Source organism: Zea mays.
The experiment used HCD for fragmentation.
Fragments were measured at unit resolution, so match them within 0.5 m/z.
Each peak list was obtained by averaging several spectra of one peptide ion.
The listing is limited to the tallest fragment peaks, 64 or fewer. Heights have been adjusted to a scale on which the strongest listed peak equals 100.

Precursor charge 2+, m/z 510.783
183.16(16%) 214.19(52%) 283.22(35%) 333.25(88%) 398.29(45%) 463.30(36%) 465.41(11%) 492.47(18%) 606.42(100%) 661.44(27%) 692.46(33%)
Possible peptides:
- GGVGVHVNPGK: 0.60
- something else: 0.40
Fragment assignments:
214.19 b3
283.22 y3-H2O
606.42 b7